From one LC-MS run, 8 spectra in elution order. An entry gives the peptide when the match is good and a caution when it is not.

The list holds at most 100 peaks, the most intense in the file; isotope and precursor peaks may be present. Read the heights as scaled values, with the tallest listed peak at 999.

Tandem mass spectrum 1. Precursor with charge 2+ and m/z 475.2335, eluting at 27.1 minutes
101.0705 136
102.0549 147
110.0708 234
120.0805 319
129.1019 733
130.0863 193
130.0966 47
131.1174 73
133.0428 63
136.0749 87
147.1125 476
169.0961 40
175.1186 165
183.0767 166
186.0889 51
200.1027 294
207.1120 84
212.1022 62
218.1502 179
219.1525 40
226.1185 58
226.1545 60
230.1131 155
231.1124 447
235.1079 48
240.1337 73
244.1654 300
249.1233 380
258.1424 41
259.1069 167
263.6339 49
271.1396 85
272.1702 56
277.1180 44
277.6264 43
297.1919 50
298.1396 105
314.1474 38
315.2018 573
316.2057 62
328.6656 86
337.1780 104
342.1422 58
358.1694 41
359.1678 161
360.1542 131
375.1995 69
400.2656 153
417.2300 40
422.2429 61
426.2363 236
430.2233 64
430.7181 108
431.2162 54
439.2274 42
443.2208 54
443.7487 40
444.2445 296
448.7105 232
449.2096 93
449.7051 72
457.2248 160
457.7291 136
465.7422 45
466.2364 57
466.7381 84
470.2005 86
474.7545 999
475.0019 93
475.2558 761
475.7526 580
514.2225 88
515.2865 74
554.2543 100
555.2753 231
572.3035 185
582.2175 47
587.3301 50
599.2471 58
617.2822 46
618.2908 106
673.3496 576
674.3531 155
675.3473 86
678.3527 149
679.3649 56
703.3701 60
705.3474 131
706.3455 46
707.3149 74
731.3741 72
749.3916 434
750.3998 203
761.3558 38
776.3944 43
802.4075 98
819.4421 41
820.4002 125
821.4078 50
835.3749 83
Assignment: EFTQEPAK
Certainty: confident, 99%
Chemical formula: C42H64N10O15
Theoretical neutral mass: 948.4553 Da
Error: -3.0 ppm
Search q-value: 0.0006
Measured neutral mass: 948.452 Da
Matched peaks: 101.0705 immonium Q, 102.0549 a1, 120.0805 immonium F, 129.1019 y1-H2O, 130.0863 y1-NH3, 147.1125 y1, 218.1502 y2, 219.1525 y2 M+1, 249.1233 a2, 259.1069 b2-H2O, 277.1180 b2, 297.1919 y3-H2O, 298.1396 int EPA, 315.2018 y3, 316.2057 y3 M+1, 328.6656 y6-NH3++, 337.1780 y6++, 360.1542 b3-H2O, 426.2363 y4-H2O, 444.2445 y4, 555.2753 y5-NH3, 572.3035 y5, 673.3496 y6, 674.3531 y6 M+1, 802.4075 y7-H2O

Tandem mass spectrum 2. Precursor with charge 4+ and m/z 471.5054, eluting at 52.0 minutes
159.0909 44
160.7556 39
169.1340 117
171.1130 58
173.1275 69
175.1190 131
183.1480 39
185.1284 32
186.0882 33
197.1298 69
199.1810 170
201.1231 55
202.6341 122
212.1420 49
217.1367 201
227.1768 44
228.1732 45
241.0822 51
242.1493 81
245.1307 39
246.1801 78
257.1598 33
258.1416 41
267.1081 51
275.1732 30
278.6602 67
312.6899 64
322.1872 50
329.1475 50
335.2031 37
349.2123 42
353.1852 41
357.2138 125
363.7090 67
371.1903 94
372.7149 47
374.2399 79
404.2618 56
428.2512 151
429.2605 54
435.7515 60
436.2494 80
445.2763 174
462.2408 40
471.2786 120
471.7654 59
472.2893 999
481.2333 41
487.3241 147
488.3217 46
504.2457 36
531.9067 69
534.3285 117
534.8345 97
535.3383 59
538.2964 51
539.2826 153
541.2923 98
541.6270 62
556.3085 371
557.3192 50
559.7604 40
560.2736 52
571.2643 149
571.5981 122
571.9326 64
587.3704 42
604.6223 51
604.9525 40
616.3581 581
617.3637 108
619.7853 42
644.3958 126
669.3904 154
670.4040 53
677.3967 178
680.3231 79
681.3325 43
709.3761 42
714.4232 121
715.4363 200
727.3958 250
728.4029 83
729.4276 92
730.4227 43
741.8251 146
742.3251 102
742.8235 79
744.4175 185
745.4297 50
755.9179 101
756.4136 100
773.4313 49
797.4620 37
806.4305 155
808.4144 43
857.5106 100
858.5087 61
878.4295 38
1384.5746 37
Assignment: IMQEEGQPLKLPDTKR
Certainty: probable, 90%
Chemical formula: C81H139N23O26S
Theoretical neutral mass: 1881.9982 Da
Error: -3.0 ppm
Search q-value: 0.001
Measured neutral mass: 1881.992 Da
Matched peaks: 175.1190 y1, 202.6341 y3++, 217.1367 a2, 245.1307 b2, 404.2618 y3, 429.2605 y7++, 534.3285 y9++, 534.8345 y9++ M+1, 535.3383 y9++ M+2, 729.4276 y6, 755.9179 y13++, 756.4136 y13++ M+1, 857.5106 y7, 858.5087 y7 M+1
Likely co-fragmented peptide: KVEAQLQELQVK (3+, m/z 471.61): 246.1801 y2, 357.2138 b3, 374.2399 y3, 428.2512 b4, 487.3241 y4, 556.3085 b5, 669.3904 b6

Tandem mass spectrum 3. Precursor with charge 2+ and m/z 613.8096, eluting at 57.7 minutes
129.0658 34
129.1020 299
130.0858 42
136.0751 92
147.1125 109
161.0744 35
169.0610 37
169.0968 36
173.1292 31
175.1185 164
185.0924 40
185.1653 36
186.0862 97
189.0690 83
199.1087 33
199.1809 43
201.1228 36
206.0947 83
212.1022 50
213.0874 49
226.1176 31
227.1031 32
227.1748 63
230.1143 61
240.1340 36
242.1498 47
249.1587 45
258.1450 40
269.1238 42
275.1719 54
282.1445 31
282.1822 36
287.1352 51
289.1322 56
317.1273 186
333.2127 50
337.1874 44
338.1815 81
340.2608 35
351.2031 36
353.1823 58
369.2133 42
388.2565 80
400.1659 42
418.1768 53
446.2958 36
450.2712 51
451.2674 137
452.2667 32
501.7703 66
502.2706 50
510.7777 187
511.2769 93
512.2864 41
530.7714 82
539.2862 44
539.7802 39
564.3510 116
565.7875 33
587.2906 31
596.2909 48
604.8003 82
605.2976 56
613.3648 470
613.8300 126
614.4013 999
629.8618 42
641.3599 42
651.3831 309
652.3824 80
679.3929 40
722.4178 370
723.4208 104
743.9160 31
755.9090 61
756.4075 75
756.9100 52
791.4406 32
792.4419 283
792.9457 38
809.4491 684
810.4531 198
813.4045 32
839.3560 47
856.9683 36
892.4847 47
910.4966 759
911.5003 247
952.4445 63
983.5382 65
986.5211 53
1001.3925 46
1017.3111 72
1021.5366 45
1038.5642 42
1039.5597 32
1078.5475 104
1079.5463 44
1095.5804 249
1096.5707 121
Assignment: MGQTSASILYR
Certainty: confident, 99%
Chemical formula: C52H87N15O17S
Theoretical neutral mass: 1225.6125 Da
Error: -6.4 ppm
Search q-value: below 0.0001
Measured neutral mass: 1225.605 Da
Matched peaks: 136.0751 immonium Y, 161.0744 a2, 173.1292 int SI-CO, 175.1185 y1, 186.0862 int GQ, 189.0690 b2, 199.1809 int IL-CO, 201.1228 int SI, 212.1022 int QT-H2O, 227.1748 int IL, 230.1143 int QT, 269.1238 int GQT-H2O, 287.1352 int GQT, 289.1322 a3, 317.1273 b3, 338.1815 y2, 400.1659 b4-H2O, 418.1768 b4, 451.2674 y3, 452.2667 y3 M+1, 510.7777 y9-H2O++, 511.2769 y9-H2O++ M+1, 539.2862 y10-H2O++, 539.7802 y10-NH3++, 564.3510 y4, 604.8003 precursor-H2O++, 605.2976 precursor-H2O++ M+1, 651.3831 y5, 652.3824 y5 M+1, 722.4178 y6, 723.4208 y6 M+1, 791.4406 y7-H2O, 809.4491 y7, 810.4531 y7 M+1, 892.4847 y8-H2O, 910.4966 y8, 911.5003 y8 M+1, 1021.5366 y9-NH3, 1038.5642 y9, 1039.5597 y9 M+1, 1078.5475 y10-NH3, 1079.5463 y10-NH3 M+1, 1095.5804 y10

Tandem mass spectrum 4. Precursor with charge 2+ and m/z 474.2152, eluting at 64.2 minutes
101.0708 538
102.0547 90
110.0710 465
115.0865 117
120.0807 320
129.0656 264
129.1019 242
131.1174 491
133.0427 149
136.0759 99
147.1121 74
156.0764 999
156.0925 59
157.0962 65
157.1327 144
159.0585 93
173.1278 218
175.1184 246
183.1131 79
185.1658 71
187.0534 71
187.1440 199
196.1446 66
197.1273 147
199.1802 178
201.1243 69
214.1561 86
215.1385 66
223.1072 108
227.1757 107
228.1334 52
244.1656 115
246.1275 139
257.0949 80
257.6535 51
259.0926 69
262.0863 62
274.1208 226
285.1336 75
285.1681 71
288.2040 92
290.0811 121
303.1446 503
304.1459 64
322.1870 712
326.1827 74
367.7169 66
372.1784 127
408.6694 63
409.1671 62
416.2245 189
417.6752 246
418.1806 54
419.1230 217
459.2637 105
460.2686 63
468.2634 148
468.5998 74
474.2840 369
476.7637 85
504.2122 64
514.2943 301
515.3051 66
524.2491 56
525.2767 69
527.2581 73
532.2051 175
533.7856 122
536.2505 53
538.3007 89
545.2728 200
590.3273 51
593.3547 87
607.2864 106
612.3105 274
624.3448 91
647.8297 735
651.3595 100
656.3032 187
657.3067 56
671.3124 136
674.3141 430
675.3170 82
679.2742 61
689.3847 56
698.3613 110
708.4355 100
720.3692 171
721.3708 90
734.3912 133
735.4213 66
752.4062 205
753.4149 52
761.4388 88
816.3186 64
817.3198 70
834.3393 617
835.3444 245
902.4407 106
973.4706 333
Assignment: IC[+57.0215]EELFH
Certainty: confident, 99%
Chemical formula: C42H62N10O13S
Theoretical neutral mass: 946.4219 Da
Error: -6.3 ppm
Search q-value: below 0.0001
Measured neutral mass: 946.416 Da
Matched peaks: 102.0547 immonium E, 110.0710 immonium H, 120.0807 immonium F, 133.0427 immonium C(cam), 156.0764 y1, 246.1275 a2, 274.1208 b2, 285.1336 y2-H2O, 303.1446 y2, 304.1459 y2 M+1, 372.1784 int EEL, 408.6694 y6-H2O++, 409.1671 y6-H2O++ M+1, 416.2245 y3, 417.6752 y6++, 418.1806 y6++ M+1, 419.1230 int C[+57.0215]EE, 504.2122 a4, 527.2581 y4-H2O, 532.2051 b4, 545.2728 y4, 656.3032 y5-H2O, 657.3067 y5-H2O M+1, 674.3141 y5, 675.3170 y5 M+1, 834.3393 y6, 835.3444 y6 M+1

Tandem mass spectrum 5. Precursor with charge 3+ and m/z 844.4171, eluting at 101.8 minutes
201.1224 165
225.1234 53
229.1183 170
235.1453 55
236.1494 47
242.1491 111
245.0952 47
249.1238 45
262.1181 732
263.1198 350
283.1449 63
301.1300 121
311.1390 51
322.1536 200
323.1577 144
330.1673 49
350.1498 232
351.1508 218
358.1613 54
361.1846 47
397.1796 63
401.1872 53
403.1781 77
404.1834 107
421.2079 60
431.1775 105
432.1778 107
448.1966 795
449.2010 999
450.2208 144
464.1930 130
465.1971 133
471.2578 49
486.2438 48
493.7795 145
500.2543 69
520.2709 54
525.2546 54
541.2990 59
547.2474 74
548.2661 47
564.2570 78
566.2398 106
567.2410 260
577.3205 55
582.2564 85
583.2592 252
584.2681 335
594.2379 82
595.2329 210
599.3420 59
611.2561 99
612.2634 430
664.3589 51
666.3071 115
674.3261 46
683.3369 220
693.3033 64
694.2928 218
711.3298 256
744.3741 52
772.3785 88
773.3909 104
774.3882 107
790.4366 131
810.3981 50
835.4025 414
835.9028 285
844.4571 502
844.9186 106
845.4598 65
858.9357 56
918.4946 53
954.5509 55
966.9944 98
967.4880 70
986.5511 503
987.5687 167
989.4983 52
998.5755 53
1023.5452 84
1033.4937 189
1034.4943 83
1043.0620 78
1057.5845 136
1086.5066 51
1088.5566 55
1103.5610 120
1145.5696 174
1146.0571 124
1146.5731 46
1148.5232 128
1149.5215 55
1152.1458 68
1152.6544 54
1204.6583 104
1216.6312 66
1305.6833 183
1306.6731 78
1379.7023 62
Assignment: LQDELSEVIDIKDPDFTPATER
Certainty: probable, 90%
Chemical formula: C110H175N27O41
Theoretical neutral mass: 2530.2439 Da
Error: -5.7 ppm
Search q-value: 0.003
Measured neutral mass: 2530.229 Da
Matched peaks: 225.1234 b2-NH3, 242.1491 b2, 858.9357 y15++, 966.9944 y17++, 967.4880 y17++ M+1, 1033.4937 y9, 1034.4943 y9 M+1, 1145.5696 y20++, 1148.5232 y10, 1149.5215 y10 M+1
Likely co-fragmented peptide: VETGVLKPGM[+15.9949]VVTFAPVNVTTEVK (3+, m/z 844.46): 229.1183 b2, 330.1673 b3, 577.3205 y5, 599.3420 b6, 986.5511 y9, 1057.5845 y10, 1204.6583 y11

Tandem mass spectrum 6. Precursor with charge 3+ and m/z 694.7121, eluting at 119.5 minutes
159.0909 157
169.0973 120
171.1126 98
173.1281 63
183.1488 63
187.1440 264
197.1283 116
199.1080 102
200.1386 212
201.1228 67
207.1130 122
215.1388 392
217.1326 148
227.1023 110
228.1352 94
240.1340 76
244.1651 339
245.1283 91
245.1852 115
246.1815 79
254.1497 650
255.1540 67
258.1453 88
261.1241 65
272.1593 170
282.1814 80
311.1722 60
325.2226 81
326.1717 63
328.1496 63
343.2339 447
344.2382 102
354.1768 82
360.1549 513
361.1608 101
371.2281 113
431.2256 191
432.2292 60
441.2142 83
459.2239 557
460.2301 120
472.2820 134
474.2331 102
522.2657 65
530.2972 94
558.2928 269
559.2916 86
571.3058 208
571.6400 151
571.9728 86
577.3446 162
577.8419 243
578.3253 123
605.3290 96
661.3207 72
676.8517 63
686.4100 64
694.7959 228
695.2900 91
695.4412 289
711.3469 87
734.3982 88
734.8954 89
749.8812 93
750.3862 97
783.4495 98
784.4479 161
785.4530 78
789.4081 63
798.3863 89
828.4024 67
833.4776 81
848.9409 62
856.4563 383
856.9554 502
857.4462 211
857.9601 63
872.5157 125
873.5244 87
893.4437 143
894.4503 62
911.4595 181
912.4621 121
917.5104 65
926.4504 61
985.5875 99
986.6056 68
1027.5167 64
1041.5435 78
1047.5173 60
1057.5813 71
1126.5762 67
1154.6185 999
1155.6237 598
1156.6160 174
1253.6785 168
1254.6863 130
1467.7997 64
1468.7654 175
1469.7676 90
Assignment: LTGVPFDVVPSHFLESLPK
Certainty: confident, 99%
Chemical formula: C99H152N22O27
Theoretical neutral mass: 2081.1197 Da
Error: -2.5 ppm
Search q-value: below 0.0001
Measured neutral mass: 2081.114 Da
Matched peaks: 187.1440 a2, 197.1283 b2-H2O, 215.1388 b2, 240.1340 int TGV-H2O, 244.1651 y2, 254.1497 b3-H2O, 255.1540 b3-H2O M+1, 258.1453 int TGV, 272.1593 b3, 343.2339 a4, 344.2382 a4 M+1, 360.1549 int PFD, 361.1608 int PFD M+1, 371.2281 b4, 459.2239 int VPFD, 460.2301 int VPFD M+1, 558.2928 int PFDVV, 559.2916 int PFDVV M+1, 686.4100 y6, 711.3469 int PSHFLE, 734.3982 y13++, 734.8954 y13++ M+1, 833.4776 y7, 856.4563 y15++, 856.9554 y15++ M+1, 1057.5813 y9, 1154.6185 y10, 1155.6237 y10 M+1, 1253.6785 y11, 1254.6863 y11 M+1, 1467.7997 y13

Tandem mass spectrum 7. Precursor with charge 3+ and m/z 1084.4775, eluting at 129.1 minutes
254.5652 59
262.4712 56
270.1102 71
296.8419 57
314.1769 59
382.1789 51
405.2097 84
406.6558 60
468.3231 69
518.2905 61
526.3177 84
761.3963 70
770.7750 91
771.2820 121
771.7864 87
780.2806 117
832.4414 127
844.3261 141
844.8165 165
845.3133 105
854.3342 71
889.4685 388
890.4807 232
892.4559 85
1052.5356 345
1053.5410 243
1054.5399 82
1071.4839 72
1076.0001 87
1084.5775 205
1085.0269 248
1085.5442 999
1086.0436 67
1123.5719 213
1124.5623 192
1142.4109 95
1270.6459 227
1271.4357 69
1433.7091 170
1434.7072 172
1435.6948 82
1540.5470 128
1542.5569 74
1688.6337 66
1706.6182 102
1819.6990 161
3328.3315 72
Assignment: [+42.0106]-ASSGC[+57.0215]EDHAGQEGETFLYFAYGSNLLTER
Certainty: probable, 90%
Chemical formula: C140H203N37O51S
Theoretical neutral mass: 3250.4149 Da
Error: -1.3 ppm
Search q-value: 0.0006
Measured neutral mass: 3250.411 Da
Matched peaks: 270.1102 b3-H2O, 405.2097 y3, 518.2905 y4, 770.7750 b15-H2O++, 771.2820 b15-NH3++, 771.7864 b15-NH3++ M+1, 832.4414 y7, 844.3261 b16-H2O++, 844.8165 b16-NH3++, 845.3133 b16-NH3++ M+1, 889.4685 y8, 1052.5356 y9, 1053.5410 y9 M+1, 1054.5399 y9 M+2, 1123.5719 y10, 1142.4109 b11, 1270.6459 y11, 1271.4357 b12, 1433.7091 y12, 1434.7072 y12 M+1, 1540.5470 b15-H2O, 1688.6337 b16-NH3

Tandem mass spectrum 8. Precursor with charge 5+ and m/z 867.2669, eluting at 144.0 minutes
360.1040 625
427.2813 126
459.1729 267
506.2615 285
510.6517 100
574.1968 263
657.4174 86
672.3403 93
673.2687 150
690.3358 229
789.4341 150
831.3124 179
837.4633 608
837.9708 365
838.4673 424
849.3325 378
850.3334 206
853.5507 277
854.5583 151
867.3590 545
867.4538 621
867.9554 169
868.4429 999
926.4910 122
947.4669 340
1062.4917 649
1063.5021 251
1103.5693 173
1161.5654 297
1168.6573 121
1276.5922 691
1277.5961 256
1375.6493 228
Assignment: VFLSPDLEHQLQNVVQELDLEIVPPPVDPSMPVILNIGK
Certainty: possible, 60%
Lower-ranked matches: none of these (possible, 40%)
Measured neutral mass: 4331.298 Da
Matched peaks: 427.2813 y8++, 657.4174 y6, 837.4633 y16++, 837.9708 y16++ M+1, 838.4673 y16++ M+2, 853.5507 y8, 854.5583 y8 M+1, 1168.6573 y11

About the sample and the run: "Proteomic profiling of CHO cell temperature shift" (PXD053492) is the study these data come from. Material from Cricetulus griseus was analysed. The sample: strain: CHO-K1 (monoclonal antibody producing); material: cells; medium: SFM-II; treatment: 37 °C (no shift). Digestion enzyme: trypsin. Fragmentation: HCD; instrument: Orbitrap Eclipse.